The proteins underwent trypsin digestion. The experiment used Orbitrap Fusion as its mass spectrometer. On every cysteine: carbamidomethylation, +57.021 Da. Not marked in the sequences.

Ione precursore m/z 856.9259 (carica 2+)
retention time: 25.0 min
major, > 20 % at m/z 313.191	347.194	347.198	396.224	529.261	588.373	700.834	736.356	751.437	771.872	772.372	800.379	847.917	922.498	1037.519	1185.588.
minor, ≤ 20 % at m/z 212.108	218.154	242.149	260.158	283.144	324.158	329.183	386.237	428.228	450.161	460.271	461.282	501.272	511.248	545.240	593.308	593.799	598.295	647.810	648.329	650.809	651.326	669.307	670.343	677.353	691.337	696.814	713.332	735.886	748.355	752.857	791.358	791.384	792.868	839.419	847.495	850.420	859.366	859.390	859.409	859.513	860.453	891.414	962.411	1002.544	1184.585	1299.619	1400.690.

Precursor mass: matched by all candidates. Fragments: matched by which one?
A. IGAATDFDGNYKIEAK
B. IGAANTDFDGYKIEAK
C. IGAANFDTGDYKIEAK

Result: A, IGAATDFDGNYKIEAK.

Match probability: 99%
Fragment ions: 218.154 [y2], 242.149 [b3], 313.191 [b4], 329.183 [y3-18], 347.194 [y3], 396.224 [b5-18], 450.161 [internal DGNY], 460.271 [y4], 511.248 [b6-18], 529.261 [b6], 588.373 [y5], 700.834 [y12^2+], 736.356 [y13^2+], 748.355 [b14^2+], 751.437 [y6], 771.872 [y14^2+], 772.372 [y14^2+ isotope], 791.358 [b8], 791.384 [y15-18^2+], 800.379 [y15^2+], 847.917 [prec-18^2+], 922.498 [y8], 962.411 [b10], 1037.519 [y9], 1184.585 [y10], 1185.588 [y10 isotope], 1299.619 [y11], 1400.690 [y12]